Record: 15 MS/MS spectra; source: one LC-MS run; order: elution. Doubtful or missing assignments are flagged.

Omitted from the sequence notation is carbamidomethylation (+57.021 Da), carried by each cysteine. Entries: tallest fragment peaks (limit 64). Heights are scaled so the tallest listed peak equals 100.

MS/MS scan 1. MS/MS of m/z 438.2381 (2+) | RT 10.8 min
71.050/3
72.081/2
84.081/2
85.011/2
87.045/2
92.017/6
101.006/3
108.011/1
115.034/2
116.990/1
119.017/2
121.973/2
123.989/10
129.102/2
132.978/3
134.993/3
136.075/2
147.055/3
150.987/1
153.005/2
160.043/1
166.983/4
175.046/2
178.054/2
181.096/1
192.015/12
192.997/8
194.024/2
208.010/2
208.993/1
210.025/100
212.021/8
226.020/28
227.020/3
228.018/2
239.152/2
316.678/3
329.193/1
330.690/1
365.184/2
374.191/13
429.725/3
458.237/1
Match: VRSDRDK (confidence 80%)
Annotation: V immonium (72.081), K-NH3 immonium (84.081), y1-H2O (129.102), b2-NH3 (239.152), b6(2+) (365.184), prec-NH3(2+) (429.725), b4 (458.237)

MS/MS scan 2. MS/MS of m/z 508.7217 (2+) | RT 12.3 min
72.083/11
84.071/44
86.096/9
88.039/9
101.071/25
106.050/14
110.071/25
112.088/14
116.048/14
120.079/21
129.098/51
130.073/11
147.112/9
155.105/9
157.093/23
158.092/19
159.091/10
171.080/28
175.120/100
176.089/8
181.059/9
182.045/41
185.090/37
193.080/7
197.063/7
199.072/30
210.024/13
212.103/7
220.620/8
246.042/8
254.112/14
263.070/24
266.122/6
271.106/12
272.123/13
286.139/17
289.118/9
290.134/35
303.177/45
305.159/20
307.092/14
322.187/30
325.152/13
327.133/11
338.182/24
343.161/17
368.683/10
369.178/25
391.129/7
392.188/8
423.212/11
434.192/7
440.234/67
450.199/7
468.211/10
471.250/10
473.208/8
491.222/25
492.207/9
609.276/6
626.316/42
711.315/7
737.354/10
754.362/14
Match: DM[Oxidation]QWHQR (confidence 99%)
Calculated monoisotopic mass: 1015.4294 Da
Protein match: Beta-crystallin B2 (Crybb2, P62696)
Position in protein: 192-198
Annotation: a1 (88.039), Q immonium (101.071), H immonium (110.071), R-NH3 immonium (112.088), y1-NH3 (158.092), W immonium (159.091), y1 (175.120), b2-CH4SO (199.072), b2 (263.070), y2 (303.177), b3-CH4SO (327.133), y5-NH3(2+) (369.178), b3 (391.129), y3-NH3 (423.212), y3 (440.234), y4 (626.316), y5-NH3 (737.354)

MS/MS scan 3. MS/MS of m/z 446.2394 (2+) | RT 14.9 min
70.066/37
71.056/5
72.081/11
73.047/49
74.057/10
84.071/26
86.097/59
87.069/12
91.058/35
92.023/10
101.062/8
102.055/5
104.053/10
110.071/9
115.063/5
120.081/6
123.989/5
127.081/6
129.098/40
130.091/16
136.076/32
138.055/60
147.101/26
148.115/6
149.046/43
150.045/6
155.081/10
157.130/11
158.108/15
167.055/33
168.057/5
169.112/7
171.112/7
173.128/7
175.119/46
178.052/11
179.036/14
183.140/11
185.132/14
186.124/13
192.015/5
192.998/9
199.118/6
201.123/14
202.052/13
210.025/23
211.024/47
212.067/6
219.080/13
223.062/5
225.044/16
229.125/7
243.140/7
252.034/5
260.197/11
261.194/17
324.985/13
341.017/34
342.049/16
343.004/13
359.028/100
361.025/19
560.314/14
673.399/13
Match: AM[Oxidation]LSANIR (confidence 90%)
Calculated monoisotopic mass: 890.4644 Da
Annotation: L/I immonium (86.097), M immonium (104.053), b2-CH4SO (155.081), y1 (175.119), b2 (219.080), y5 (560.314), y6 (673.399)

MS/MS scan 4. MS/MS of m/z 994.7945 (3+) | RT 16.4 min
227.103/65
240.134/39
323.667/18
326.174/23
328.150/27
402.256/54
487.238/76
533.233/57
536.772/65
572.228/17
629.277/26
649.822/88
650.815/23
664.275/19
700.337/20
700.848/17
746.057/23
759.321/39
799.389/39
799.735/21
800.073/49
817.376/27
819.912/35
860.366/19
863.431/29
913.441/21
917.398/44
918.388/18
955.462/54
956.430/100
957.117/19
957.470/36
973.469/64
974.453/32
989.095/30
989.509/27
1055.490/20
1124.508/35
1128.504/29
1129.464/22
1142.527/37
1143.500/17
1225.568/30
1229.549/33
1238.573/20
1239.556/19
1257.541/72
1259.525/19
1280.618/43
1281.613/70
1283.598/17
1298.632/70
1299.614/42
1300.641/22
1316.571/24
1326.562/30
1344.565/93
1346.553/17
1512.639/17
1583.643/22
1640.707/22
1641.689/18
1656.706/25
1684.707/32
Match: DSSSRPETGPNESPAATPEVPTEEDARR (confidence 99%)
Calculated monoisotopic mass: 2981.3599 Da
Protein match: Retinol-binding protein 3 (Rbp3, P49194)
Position in protein: 394-421
Annotation: PE internal (227.103), PAA internal (240.134), y5(2+) (323.667), PEV internal (326.174), PET internal (328.150), y3 (402.256), y8(2+) (487.238), b5 (533.233), y9(2+) (536.772), b12(2+) (629.277), y11(2+) (649.822), b13-NH3(2+) (664.275), y12(2+) (700.337), b7 (759.321), y15(2+) (819.912), b8 (860.366), y16(2+) (863.431), b9 (917.398), y8-H2O (955.462), y8-NH3 (956.430), y8 (973.469), b11 (1128.504), y23(2+) (1225.568), b12 (1257.541), y11-H2O (1280.618), y11-NH3 (1281.613), y11 (1298.632), a13 (1316.571), b26(2+) (1326.562), b13 (1344.565), b15 (1512.639)

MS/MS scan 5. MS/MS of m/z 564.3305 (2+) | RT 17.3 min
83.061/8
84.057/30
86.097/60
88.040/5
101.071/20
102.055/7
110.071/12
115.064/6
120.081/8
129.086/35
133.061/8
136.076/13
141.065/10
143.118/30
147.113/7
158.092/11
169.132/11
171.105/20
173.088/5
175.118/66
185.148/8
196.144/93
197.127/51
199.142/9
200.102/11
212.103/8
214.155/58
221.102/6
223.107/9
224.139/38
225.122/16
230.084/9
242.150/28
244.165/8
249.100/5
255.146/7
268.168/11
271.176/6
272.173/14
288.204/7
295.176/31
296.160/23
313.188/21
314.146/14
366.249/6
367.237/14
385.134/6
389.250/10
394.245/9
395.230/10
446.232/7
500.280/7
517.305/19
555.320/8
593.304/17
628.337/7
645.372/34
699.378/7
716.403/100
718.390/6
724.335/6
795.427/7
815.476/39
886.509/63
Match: QLAVAQQTLR (confidence 99%)
Calculated monoisotopic mass: 1126.6459 Da
Annotation: L/I immonium (86.097), a1 (101.071), y1-NH3 (158.092), y1 (175.118), AQ internal (200.102), a2 (214.155), b2-H2O (224.139), b2-NH3 (225.122), b2 (242.150), y2-NH3 (271.176), y2 (288.204), b3-H2O (295.176), b3-NH3 (296.160), b3 (313.188), y3 (389.250), b4-H2O (394.245), b4-NH3 (395.230), y4-NH3 (500.280), y4 (517.305), prec-H2O(2+) (555.320), y5-NH3 (628.337), y5 (645.372), y6-NH3 (699.378), y6 (716.403), y7 (815.476), y8 (886.509)

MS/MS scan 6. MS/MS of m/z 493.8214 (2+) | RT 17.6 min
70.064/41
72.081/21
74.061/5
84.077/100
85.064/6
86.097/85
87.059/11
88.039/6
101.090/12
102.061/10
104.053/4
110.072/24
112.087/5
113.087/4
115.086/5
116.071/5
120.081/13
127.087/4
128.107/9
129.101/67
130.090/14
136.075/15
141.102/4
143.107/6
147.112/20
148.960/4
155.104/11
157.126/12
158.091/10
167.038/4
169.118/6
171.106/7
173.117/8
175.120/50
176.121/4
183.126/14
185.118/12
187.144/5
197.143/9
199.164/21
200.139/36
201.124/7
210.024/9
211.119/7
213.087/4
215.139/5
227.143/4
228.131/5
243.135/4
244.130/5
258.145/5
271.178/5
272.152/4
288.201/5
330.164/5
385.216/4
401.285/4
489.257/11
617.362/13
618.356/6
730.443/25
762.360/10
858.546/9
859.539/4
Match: KKLSELLR (confidence 98%)
Calculated monoisotopic mass: 985.6284 Da
Annotation: L/I immonium (86.097), R-NH3 immonium (112.087), y1-NH3 (158.091), y1 (175.120), y1+i (176.121), y2-NH3 (271.178), y2 (288.201), LSE internal (330.164), y3 (401.285), y5 (617.362), y6 (730.443), y7 (858.546)

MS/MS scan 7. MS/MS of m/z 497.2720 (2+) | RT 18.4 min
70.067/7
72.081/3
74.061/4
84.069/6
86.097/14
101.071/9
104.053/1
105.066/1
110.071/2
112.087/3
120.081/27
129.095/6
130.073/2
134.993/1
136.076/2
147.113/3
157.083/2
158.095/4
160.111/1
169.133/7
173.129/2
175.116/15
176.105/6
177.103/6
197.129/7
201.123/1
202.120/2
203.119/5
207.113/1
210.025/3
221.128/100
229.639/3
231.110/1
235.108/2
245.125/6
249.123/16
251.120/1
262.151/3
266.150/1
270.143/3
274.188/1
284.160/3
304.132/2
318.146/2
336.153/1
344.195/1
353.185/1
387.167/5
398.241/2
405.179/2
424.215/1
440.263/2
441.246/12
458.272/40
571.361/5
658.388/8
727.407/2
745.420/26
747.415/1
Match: TFSSIPVSR (confidence 99%)
Calculated monoisotopic mass: 992.5291 Da
Protein match: Cytoplasmic dynein 1 heavy chain 1 (Dync1h1, Q9JHU4)
Position in protein: 4158-4166
Annotation: P immonium (70.067), V immonium (72.081), a1 (74.061), L/I immonium (86.097), R-NH3 immonium (112.087), F immonium (120.081), y1-NH3 (158.095), PV-CO internal (169.133), SI-CO internal (173.129), PV internal (197.129), SI internal (201.123), FS-CO internal (207.113), a2 (221.128), y4(2+) (229.639), b2-H2O (231.110), FS internal (235.108), y2-NH3 (245.125), b2 (249.123), y2 (262.151), PVS-H2O internal (266.150), PVS internal (284.160), b3-H2O (318.146), b3 (336.153), y3-NH3 (344.195), b4-H2O (405.179), y4-H2O (440.263), y4-NH3 (441.246), y4 (458.272), y5 (571.361), y6 (658.388), y7-H2O (727.407), y7 (745.420)

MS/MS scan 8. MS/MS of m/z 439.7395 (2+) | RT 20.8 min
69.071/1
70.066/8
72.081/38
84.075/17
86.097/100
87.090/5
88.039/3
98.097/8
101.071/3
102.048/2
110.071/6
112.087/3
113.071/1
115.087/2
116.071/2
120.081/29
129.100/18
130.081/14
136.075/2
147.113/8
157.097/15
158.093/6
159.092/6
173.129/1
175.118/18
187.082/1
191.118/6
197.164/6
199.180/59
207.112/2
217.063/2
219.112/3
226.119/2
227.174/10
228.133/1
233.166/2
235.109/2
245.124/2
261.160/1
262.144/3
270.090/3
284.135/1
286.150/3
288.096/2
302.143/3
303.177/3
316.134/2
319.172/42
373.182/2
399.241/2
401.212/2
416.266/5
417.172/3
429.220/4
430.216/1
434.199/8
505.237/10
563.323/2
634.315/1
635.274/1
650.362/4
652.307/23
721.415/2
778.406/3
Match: LIFADGSR (confidence 99%)
Calculated monoisotopic mass: 877.4658 Da
Protein match: Phosphoglucomutase-1 (Pgm1, Q9D0F9)
Position in protein: 492-499
Annotation: L/I immonium (86.097), D immonium (88.039), R-NH3 immonium (112.087), F immonium (120.081), y1-NH3 (158.093), y1 (175.118), FA-CO internal (191.118), a2 (199.180), FA internal (219.112), b2 (227.174), IF-CO internal (233.166), y2-NH3 (245.124), IF internal (261.160), y3-NH3 (302.143), y3 (319.172), y4-NH3 (417.172), y4 (434.199), y5 (505.237), y6-NH3 (635.274), y6 (652.307)

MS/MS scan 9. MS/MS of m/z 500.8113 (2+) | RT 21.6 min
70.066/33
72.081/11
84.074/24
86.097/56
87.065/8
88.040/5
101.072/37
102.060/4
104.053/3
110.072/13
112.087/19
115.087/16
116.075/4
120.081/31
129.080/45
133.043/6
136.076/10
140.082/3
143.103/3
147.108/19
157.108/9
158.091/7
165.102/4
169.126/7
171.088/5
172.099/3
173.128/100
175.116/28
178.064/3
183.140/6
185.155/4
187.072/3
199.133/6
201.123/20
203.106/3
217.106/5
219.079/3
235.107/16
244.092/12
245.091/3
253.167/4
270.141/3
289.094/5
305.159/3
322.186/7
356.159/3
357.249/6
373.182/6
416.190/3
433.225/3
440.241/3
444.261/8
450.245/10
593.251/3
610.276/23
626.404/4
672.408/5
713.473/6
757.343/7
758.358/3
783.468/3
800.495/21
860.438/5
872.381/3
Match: SLQKKTPAK (confidence 40%)
Annotation: P immonium (70.066), L/I immonium (86.097), Q immonium (101.072), a2 (173.128), b2 (201.123), b7 (783.468), y7 (800.495)

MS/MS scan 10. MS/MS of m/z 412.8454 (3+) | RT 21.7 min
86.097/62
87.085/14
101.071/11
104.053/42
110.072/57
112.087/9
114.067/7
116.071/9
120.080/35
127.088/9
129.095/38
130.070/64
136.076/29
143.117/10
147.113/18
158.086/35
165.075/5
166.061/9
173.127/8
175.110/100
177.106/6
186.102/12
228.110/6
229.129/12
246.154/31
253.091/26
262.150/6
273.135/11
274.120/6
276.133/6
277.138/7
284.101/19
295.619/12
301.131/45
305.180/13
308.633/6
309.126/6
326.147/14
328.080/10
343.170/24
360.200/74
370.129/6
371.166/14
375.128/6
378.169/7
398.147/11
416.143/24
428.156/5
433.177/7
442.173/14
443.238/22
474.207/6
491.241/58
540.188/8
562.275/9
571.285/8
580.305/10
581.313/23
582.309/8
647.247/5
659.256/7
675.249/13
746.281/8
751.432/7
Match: YHDW[Oxidation]GAMNAR (confidence 90%) / YHDWGAM[Oxidation]NAR (confidence 10%)
Calculated monoisotopic mass: 1235.5142 Da
Annotation (top candidate): M immonium (104.053), H immonium (110.072), R-NH3 immonium (112.087), Y immonium (136.076), y2-NH3 (229.129), y2 (246.154), a2 (273.135), b2 (301.131), y3-NH3 (343.170), y3 (360.200), DW[Oxidation]G internal (375.128), b3-H2O (398.147), y4-NH3 (474.207), y4 (491.241), y5 (562.275), b5 (675.249), b6 (746.281)

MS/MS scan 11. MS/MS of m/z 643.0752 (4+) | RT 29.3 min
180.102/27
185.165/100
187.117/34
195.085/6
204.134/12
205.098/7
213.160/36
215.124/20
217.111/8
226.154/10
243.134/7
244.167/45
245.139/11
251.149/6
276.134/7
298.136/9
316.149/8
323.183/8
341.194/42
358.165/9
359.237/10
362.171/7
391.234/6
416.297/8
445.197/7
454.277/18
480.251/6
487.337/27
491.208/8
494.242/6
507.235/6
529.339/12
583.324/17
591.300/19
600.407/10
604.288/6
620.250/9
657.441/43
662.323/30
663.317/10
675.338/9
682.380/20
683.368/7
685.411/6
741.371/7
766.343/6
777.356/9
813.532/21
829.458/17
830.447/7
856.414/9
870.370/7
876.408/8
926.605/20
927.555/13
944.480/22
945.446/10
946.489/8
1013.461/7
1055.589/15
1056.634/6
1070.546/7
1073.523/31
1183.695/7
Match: LM[Oxidation]ESHGFEEYM[Oxidation]KELGVGLALRK (confidence 90%)
Calculated monoisotopic mass: 2568.2716 Da
Protein match: Fatty acid-binding protein 5 (Fabp5, Q05816)
Position in protein: 13-34
Annotation: y4(2+) (244.167), a3 (362.171), y3 (416.297), y4 (487.337), b10(2+) (620.250), y6 (657.441), y8 (813.532), b14-NH3(2+) (870.370), y9 (926.605)
Another precursor seems to contribute: VLEDFVEIHGK/2 at m/z 643.34, with y2 (204.134), b2 (213.160), y3 (341.194), y4 (454.277), y7 (829.458), y8 (944.480), y9 (1073.523)

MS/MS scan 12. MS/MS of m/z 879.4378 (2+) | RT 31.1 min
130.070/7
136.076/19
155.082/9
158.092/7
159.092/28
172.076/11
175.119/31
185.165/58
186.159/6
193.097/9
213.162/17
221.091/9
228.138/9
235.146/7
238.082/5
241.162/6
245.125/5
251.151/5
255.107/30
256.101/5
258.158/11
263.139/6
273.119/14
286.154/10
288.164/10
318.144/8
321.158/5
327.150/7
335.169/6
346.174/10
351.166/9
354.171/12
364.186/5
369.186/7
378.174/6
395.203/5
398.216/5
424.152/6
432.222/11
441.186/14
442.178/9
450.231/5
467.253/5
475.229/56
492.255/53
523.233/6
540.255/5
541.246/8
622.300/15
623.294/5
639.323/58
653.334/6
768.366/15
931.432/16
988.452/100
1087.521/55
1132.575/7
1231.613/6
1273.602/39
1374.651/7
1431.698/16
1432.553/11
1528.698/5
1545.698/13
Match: VINGTWVGYEFPGYR (confidence 99%)
Calculated monoisotopic mass: 1756.8573 Da
Protein match: Beta-crystallin B3 (Crybb3, Q9JJU9)
Position in protein: 153-167
Annotation: Y immonium (136.076), PG internal (155.082), y1-NH3 (158.092), W immonium (159.092), y1 (175.119), a2 (185.165), GY-CO internal (193.097), b2 (213.162), GY internal (221.091), NGT-H2O internal (255.107), WV-CO internal (258.158), NGT internal (273.119), WV internal (286.154), PGY internal (318.144), y2-NH3 (321.158), y3-NH3 (378.174), y3 (395.203), y4-NH3 (475.229), y4 (492.255), y5-NH3 (622.300), y5 (639.323), b6-H2O (653.334), y6 (768.366), y7 (931.432), y8 (988.452), y9 (1087.521), y10 (1273.602), y11 (1374.651), y13-NH3 (1528.698), y13 (1545.698)

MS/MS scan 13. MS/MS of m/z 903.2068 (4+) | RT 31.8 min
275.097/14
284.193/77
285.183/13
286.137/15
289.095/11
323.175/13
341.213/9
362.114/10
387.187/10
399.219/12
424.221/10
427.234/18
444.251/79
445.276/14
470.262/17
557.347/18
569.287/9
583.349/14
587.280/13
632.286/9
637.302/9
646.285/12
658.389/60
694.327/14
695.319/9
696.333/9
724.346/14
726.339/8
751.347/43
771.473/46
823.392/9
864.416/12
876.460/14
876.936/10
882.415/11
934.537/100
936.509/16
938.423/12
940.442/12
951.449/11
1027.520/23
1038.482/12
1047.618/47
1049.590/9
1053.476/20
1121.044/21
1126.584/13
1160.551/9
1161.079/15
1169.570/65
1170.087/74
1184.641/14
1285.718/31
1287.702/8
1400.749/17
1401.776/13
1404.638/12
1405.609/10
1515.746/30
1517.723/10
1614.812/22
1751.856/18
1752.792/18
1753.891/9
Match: ALVIGEVTSGGCQPPQTYHVDDTHLYITIPTAR (confidence 90%)
Calculated monoisotopic mass: 3608.7933 Da
Protein match: Retinol-binding protein 3 (Rbp3, P49194)
Position in protein: 1162-1194
Annotation: b3 (284.193), SGGC internal (362.114), GEVT internal (387.187), PPQT internal (424.221), y4-NH3 (427.234), y4 (444.251), y5 (557.347), b6 (583.349), PPQTY internal (587.280), y6 (658.389), PPQTYH internal (724.346), y7 (771.473), y15(2+) (876.460), y8 (934.537), y9 (1047.618), y20-NH3(2+) (1161.079), y11 (1285.718), y12 (1400.749)

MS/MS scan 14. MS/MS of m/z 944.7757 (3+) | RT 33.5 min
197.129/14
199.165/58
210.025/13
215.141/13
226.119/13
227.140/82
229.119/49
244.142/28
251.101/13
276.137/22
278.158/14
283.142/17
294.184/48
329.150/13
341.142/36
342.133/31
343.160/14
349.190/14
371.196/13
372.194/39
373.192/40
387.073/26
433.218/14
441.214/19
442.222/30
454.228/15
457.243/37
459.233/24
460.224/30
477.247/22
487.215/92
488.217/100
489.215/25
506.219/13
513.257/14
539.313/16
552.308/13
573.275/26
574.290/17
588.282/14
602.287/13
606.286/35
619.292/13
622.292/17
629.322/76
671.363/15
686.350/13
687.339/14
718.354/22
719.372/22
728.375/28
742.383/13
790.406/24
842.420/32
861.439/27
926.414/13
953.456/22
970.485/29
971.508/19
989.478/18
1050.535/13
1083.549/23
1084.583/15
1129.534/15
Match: ILLDNYCFPENLM[Oxidation]GM[Oxidation]QAAIEQAMK (confidence 90%)
Calculated monoisotopic mass: 2831.3002 Da
Protein match: Retinol-binding protein 3 (Rbp3, P49194)
Position in protein: 34-57
Annotation: y2 (278.158), y3 (349.190), y4-H2O (459.233), y4-NH3 (460.224), y4 (477.247), b5-NH3 (552.308), y5-H2O (588.282), y5 (606.286), y6 (719.372), y7 (790.406), y8 (861.439), y9-H2O (971.508)

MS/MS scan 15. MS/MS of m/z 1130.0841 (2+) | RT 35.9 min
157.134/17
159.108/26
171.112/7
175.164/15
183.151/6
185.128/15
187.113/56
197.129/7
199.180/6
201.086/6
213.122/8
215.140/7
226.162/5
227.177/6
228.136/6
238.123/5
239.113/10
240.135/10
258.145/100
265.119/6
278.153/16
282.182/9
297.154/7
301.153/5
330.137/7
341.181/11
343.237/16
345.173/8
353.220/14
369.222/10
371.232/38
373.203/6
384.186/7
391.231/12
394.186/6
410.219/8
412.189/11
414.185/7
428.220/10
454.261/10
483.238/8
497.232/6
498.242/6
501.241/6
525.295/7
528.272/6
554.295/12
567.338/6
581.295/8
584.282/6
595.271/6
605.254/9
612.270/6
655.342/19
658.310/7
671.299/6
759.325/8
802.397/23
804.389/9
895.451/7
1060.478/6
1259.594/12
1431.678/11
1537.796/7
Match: SVAILTSGVTAGAAEEFTYIMK (confidence 90%)
Calculated monoisotopic mass: 2258.1504 Da
Protein match: Retinol-binding protein 3 (Rbp3, P49194)
Position in protein: 1136-1157
Annotation: b3-H2O (240.135), b3 (258.145), y2 (278.153), TSGV internal (345.173), b4-H2O (353.220), b4 (371.232), y3 (391.231), FTY internal (412.189), y4 (554.295), y5 (655.342), y11 (1259.594), y13 (1431.678)

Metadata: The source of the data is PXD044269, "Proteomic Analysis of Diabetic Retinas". The material is from Mus musculus. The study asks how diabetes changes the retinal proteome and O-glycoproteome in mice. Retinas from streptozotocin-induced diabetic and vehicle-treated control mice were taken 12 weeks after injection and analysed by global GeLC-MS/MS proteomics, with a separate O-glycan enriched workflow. Conditions of this sample: strain: C57BL/6J; material: retina; extract: global proteome (no glycan enrichment). Digestion: trypsin. Note that the instrument was LTQ Orbitrap Velos.